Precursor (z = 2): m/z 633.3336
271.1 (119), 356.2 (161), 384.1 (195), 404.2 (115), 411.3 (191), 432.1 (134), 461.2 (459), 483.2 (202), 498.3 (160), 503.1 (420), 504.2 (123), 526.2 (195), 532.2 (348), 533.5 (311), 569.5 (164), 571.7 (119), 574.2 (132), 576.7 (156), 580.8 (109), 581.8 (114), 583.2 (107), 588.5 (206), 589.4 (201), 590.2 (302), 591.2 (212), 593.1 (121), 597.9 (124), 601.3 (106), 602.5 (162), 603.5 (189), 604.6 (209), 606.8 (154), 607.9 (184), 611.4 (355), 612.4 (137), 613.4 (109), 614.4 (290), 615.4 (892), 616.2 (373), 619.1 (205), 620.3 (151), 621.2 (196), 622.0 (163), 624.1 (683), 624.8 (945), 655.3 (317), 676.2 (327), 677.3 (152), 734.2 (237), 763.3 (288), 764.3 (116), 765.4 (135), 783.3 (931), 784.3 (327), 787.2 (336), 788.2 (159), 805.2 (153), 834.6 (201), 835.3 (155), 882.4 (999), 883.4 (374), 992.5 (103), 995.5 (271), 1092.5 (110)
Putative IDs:
- (ac)-MPLFGSIFSPK | 0.95
Modifications: acetylation on the N-terminus | Molecular formula: C61H92N12O15S | Error: +0.1 ppm | Backbone bonds with an ion: 3 of 10 | Protein: Protein chibby homolog 1 (Cby1, Q9D1C2) | Position in protein: 1-11
Peak labels:
882.4: y8
995.5: y9
498.3: y9^2
1092.5: y10
271.1: b2
384.1: b3
574.2: y5-NH3
356.2: a3
624.1: p-H2O^2
883.4: y8 13C

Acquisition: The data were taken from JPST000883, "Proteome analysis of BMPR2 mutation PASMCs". The sample originates from Mus musculus. The sample: material: pulmonary artery smooth muscle cells; genotype: BMPR2 mutant, PERK conditional knockout; treatment: hypoxia. Digestion was done with trypsin. The mass spectrometer was Orbitrap Fusion ETD. Fragments were measured at unit resolution, so match them within 0.5 m/z.